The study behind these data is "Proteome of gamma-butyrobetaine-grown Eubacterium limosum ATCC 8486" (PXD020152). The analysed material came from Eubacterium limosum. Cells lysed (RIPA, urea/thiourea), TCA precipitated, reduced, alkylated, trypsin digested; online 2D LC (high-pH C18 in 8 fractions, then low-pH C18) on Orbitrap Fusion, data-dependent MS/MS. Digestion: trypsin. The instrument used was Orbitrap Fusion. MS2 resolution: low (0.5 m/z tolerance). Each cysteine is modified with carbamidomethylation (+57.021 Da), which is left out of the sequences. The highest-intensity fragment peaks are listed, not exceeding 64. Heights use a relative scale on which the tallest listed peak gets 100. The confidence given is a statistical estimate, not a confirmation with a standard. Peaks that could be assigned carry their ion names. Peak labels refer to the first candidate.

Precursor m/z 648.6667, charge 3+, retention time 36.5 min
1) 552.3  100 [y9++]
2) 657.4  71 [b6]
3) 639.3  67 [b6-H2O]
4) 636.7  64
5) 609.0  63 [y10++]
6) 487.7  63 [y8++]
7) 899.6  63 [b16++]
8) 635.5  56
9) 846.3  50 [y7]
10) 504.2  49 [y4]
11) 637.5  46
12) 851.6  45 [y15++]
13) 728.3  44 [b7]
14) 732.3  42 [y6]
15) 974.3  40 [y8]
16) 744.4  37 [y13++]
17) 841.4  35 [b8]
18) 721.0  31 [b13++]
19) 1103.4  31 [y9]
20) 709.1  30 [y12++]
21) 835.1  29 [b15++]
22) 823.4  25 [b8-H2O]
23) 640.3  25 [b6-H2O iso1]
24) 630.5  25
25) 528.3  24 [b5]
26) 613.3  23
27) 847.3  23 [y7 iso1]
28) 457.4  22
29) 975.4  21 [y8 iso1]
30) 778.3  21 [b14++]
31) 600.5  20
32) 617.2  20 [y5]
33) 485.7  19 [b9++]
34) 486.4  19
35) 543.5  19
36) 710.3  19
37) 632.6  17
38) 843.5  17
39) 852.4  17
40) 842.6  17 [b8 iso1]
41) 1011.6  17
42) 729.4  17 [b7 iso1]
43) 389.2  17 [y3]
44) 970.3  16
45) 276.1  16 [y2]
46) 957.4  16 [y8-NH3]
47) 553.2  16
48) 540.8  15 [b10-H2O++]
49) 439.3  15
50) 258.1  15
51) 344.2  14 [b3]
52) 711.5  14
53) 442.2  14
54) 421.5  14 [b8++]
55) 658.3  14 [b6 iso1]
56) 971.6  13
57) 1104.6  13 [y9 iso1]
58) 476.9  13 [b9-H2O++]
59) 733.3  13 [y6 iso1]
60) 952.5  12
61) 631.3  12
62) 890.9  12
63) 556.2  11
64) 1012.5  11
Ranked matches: {"LETIAEALEQNDLDLEK": 0.99}
Modifications: none
Formula: C83H138N20O33
Error: +2.4 ppm
Cleavages seen: 15 of 16
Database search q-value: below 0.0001
From protein: Exodeoxyribonuclease 7 small subunit (xseB, A0A1H0LVB9)
Location: 13-29
Residues whose order the peaks leave open: L1-E2